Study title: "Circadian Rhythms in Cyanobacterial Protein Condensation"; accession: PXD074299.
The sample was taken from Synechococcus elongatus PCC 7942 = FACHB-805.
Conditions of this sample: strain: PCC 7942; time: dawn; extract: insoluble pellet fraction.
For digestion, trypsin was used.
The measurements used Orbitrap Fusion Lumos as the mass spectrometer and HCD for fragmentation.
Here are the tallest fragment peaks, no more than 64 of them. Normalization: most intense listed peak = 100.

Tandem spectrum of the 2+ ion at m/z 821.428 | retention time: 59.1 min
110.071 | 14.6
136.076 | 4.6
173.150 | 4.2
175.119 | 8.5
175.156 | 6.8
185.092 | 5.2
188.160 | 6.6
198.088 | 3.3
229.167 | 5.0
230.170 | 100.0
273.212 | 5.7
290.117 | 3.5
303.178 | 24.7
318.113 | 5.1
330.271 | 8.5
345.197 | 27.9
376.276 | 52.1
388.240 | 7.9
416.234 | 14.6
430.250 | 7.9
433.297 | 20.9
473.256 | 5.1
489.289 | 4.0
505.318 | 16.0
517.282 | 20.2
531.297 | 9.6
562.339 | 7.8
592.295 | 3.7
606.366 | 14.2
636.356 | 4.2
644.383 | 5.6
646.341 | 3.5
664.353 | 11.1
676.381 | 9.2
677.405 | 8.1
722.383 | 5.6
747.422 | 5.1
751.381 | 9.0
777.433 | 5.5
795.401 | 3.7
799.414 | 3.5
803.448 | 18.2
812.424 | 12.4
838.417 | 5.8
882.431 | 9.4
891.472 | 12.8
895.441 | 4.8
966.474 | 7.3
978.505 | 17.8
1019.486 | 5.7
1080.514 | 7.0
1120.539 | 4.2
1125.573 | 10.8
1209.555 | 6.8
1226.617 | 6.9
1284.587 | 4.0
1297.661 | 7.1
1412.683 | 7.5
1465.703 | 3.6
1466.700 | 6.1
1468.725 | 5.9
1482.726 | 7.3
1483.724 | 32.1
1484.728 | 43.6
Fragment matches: 376.276 y1 +K[+229.1629], 433.297 y2 +G, 562.339 y3 +E, 676.381 y4 +N, 747.422 y5 +A, 891.472 y7 +SG, 978.505 y8 +S, 1125.573 y9 +F, 1226.617 y10 +T, 1297.661 y11 +A, 345.197 b1 +[+229.1629]-D, 416.234 b2 +A, 517.282 b3 +T, 664.353 b4 +F, 751.381 b5 +S, 838.417 b6 +S, 895.441 b7 +G, 966.474 b8 +A, 1080.514 b9 +N, 1209.555 b10 +E, 646.341 b4-H2O, 388.240 a2, 489.289 a3, 636.356 a4, 812.424 precursor-H2O^2, 230.170 intact tag
Putative peptide: [+229.1629]-DATFSSGANEGK[+229.1629], 0.99
Calculated mass: 1640.8412 Da
Cleavages seen: 11 of 11
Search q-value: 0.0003
Neutral mass: 1640.841 Da